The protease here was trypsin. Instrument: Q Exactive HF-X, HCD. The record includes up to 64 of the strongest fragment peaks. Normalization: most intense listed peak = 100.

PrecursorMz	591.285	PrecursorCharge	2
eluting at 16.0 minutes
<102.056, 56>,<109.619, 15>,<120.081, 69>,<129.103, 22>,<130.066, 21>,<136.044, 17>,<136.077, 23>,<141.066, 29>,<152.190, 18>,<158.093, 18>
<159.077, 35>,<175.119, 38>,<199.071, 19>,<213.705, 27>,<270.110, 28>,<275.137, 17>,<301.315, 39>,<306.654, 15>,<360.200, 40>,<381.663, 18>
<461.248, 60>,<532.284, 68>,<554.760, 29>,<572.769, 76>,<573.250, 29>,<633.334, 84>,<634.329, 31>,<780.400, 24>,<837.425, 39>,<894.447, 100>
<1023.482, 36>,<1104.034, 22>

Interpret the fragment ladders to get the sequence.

The precursor, m/z 591.285 with charge state 2+, has neutral mass 1180.555 Da.

Reading from the C-terminal end, the y series starts at water plus a proton (19.018):
y1 175.119: +156.101 = R
y3 360.200: +185.081 = a gap that could be A + N, or G + Q
y4 461.248: +101.048 = T
y5 532.284: +71.036 = A
y6 633.334: +101.050 = T
y7 780.400: +147.066 = F
y8 837.425: +57.025 = G
y9 894.447: +57.022 = G
y10 1023.482: +129.035 = E
Whole peptide (MH+) minus the last y ion: 158.08 = a gap that could be A + S, or G + T

Putting the steps together: <gap 158.08>EGGFTAT<gap 185.081>R. This is not a full sequence.

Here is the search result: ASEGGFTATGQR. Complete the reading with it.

AS weighs 158.069, for the gap of 158.08.
GQ weighs 185.080, for the gap of 185.081.
Calculated mass 1180.547 Da; observed 1180.555 Da.

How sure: 0.99
Annotated peaks:
- E immonium, 102.056
- F immonium, 120.081
- b2-H2O, 141.066
- y1-NH3, 158.093
- b2, 159.077
- y1, 175.119
- b3-H2O, 270.110
- y3, 360.200
- y4, 461.248
- y5, 532.284
- y6, 633.334
- y7, 780.400
- y8, 837.425
- y9, 894.447
- y10, 1023.482